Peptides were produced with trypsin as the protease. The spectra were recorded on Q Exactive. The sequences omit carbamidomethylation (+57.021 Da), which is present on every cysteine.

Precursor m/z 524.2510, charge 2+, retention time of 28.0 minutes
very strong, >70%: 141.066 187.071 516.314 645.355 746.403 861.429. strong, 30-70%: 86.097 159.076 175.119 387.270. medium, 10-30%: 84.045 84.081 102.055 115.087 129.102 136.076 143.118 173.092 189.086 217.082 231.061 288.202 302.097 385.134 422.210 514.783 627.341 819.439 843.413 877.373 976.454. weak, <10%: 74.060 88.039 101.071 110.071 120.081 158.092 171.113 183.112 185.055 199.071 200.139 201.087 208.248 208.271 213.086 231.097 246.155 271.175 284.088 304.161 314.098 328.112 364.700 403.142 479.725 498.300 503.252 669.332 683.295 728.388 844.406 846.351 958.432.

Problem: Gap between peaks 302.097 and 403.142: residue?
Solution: The residue matching the gap of 101.045 is threonine (T), residue mass 101.048.

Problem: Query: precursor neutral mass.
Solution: The calculation (m/z − 1.00728) × 2 returns 1046.487 Da.

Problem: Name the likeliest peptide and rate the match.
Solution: ADDTEEVIR (confidence 0.99)

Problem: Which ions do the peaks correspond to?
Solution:
74.060  immonium T
84.045  immonium E-H2O
86.097  immonium L/I
88.039  immonium D
102.055  immonium E
158.092  y1-NH3+
159.076  a2+
175.119  y1+
187.071  b2+
189.086  int. DT-CO
199.071  int. DT-H2O
213.086  int. TE-H2O
217.082  int. DT
231.061  int. DD
231.097  int. TE
271.175  y2-NH3+
284.088  b3-H2O+
288.202  y2+
302.097  b3+
364.700  y6-H2O++
385.134  b4-H2O+
387.270  y3+
403.142  b4+
422.210  y7-H2O++
479.725  y8-H2O++
498.300  y4-H2O+
516.314  y4+
627.341  y5-H2O+
645.355  y5+
728.388  y6-H2O+
746.403  y6+
843.413  y7-H2O+
844.406  y7-NH3+
861.429  y7+
976.454  y8+

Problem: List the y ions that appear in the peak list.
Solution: y1, y2, y3, y4, y5, y6, y7 and y8.

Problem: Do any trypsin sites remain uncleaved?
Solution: No missed sites.

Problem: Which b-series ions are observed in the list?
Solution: b2, b3 and b4.